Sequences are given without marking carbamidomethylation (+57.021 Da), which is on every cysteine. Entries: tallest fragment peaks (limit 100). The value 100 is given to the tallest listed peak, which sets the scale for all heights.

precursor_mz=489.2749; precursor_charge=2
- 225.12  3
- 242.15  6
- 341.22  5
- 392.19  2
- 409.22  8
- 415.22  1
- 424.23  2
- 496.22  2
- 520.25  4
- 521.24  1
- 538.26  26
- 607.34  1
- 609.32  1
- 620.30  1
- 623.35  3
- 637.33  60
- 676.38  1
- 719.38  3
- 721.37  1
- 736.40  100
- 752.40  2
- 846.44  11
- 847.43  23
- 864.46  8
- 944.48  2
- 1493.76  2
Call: LQVVESFR (confident)
Modifications: none; Molecular formula: C44H72N12O13; Theoretical neutral mass: 976.5342 Da; Matched intensity: 93%; Bond coverage: 5 of 7; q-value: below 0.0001; Protein match: DNA-directed RNA polymerase subunit beta' (rpoC, A5FIJ4); Position in protein: 238-245; Protein's organism: Flavobacterium johnsoniae; Precursor neutral mass: 976.535 Da; Stretches of unproven order: S6-R8
Labelled peaks: b2-17 225.12, b2 242.15, b3 341.22, y3-17 392.19, y3 409.22, y4-18 520.25, y4-17 521.24, y4 538.26, y5-17 620.30, y5 637.33, y6-17 719.38, y6 736.40, y7-18 846.44, y7-17 847.43, y7 864.46

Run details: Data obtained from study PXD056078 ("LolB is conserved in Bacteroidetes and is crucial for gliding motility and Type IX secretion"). organism=Flavobacterium johnsoniae. Digestion protease: trypsin. Instrument of acquisition: timsTOF Pro.